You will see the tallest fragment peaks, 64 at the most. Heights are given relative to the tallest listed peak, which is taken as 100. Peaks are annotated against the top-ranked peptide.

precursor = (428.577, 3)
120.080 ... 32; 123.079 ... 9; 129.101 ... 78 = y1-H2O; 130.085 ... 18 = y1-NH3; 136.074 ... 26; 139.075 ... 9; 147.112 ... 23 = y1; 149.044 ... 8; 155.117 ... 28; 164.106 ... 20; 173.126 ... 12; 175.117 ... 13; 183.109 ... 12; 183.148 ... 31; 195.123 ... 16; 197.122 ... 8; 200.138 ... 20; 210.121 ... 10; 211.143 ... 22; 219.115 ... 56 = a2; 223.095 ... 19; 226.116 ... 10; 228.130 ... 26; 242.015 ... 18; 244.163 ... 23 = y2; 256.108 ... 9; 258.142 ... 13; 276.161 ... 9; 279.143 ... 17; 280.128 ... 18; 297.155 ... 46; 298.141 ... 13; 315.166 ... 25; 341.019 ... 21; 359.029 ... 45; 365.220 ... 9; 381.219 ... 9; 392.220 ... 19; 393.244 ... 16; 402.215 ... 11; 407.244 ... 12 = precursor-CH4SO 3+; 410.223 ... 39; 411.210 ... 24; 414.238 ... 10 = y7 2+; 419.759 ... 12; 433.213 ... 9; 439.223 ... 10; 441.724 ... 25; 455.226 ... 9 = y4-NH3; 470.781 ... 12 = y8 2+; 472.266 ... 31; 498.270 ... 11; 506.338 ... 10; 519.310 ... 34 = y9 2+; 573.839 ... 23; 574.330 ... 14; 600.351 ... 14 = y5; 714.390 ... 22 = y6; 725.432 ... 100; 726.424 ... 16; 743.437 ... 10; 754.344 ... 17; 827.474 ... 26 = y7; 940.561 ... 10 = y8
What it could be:
* M[Oxidation]VPLLNKNNPK, 0.99
Modifications: oxidation on M1
Monoisotopic mass: 1282.7067 Da
Backbone bonds with an ion: 7 of 10
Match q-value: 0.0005
Protein's organism: Homo sapiens
Measured neutral mass: 1282.709 Da
Order taken from the database: M1-V2, K7-N9

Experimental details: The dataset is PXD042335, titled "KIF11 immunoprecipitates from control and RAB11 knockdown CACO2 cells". The biological source of the sample is Homo sapiens. Sample conditions: strain: Caco2; material: cell lysate immunoprecipitate. enzyme=trypsin. Which instrument and fragmentation? Q Exactive HF and HCD.